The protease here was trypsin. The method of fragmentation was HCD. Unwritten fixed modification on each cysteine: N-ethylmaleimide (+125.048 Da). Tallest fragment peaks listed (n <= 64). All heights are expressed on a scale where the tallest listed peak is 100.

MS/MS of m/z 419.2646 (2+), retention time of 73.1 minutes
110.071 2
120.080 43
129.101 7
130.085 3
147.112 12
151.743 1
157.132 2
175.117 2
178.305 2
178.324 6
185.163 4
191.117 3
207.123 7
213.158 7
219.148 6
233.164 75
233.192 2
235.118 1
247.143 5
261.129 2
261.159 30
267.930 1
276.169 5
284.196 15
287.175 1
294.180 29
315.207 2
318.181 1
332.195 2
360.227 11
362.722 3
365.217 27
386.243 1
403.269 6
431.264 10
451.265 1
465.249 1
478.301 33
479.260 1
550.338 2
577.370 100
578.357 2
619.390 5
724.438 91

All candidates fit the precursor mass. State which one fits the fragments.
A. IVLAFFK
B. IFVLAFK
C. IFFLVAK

B
Looking at matched b and y ions, we get 5 for A, 9 for B and 5 for C.

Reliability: very high, 99%
Explained peaks:
y1	147.112
y2	294.180
y3	365.217
y4	478.301
y5	577.370
y6	724.438
y6^2	362.722
b2	261.159
b3	360.227
y1-18	129.101
y1-17	130.085
y2-18	276.169
a2	233.164
int(VL-28)	185.163
int(VL)	213.158
int(FV-28)	219.148
int(FV)	247.143
int(VLA)	284.196
int(LAF)	332.195
int(FVLA)	431.264
F immonium	120.080